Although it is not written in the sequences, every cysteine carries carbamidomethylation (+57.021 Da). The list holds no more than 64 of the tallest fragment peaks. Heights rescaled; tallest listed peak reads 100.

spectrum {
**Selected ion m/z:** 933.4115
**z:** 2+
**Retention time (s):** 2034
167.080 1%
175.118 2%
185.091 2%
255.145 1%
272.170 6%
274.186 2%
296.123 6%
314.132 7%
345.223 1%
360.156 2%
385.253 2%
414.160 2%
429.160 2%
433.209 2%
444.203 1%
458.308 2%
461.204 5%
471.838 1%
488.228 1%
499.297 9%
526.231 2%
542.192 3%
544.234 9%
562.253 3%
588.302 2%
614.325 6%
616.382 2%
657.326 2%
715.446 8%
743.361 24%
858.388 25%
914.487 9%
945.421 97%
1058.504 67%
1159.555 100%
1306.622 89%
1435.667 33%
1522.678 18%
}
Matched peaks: int PS-H2O (167.08), y1 (175.12), int PS (185.09), y2-NH3 (255.15), y2 (272.17), int PSE-H2O (296.12), int PSE (314.13), y3 (385.25), int DPSE (429.16), int PSEF (461.20), y4 (499.30), b5-H2O (542.19), y5 (614.33), y6 (743.36), y7 (858.39), y8 (945.42), y9 (1058.50), y10 (1159.56), y11 (1306.62), y12 (1435.67), y13 (1522.68)
Candidate: MDPSEFTISDEDNIPR
Confidence in the match: very high
Mods: none | Elemental formula: C78H120N20O31S | Calculated mass: 1864.8149 Da | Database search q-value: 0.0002 | Stretches of unproven order: M1-P3

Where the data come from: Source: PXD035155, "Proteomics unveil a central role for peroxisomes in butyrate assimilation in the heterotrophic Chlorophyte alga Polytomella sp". In terms of species, the sample is from Polytomella sp. SAG 198.80. Sample conditions: strain: SAG 198.80; material: cells; medium: HAP medium with acetate (1 gC/L); time: exponential growth phase. Digestion of the proteins employed trypsin. The measurements were made on Q Exactive HF.